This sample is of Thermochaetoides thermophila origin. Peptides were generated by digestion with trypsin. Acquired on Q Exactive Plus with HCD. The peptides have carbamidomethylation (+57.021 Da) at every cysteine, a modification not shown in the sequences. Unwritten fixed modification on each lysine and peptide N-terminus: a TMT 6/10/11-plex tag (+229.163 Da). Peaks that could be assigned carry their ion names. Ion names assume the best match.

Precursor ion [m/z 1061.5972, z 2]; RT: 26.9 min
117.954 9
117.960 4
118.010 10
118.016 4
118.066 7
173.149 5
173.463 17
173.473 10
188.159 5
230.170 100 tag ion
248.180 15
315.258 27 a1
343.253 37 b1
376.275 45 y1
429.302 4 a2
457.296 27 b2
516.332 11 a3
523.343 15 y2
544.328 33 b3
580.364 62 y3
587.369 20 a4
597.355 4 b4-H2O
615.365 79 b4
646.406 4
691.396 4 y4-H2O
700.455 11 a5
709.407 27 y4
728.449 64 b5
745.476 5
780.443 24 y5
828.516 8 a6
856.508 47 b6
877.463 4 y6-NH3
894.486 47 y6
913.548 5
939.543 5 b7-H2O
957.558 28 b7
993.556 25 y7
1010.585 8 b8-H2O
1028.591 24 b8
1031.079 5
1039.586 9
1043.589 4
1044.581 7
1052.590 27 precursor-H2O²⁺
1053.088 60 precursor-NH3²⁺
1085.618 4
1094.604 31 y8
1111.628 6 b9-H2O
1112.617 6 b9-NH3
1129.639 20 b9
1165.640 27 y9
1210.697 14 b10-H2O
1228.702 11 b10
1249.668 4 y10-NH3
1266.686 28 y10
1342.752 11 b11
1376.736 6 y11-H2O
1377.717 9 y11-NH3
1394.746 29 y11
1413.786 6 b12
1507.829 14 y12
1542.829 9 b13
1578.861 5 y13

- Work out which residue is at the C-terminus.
  Residue: lysine (K).

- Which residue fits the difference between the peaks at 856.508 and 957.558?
  The gap comes to 101.050. The residue that fits is threonine (T), residue mass 101.048.

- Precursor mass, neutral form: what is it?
  2121.180 Da, calculated as (m/z − 1.00728) × 2.

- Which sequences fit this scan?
  - INSAIQTATVNAEGFK | confident, 99%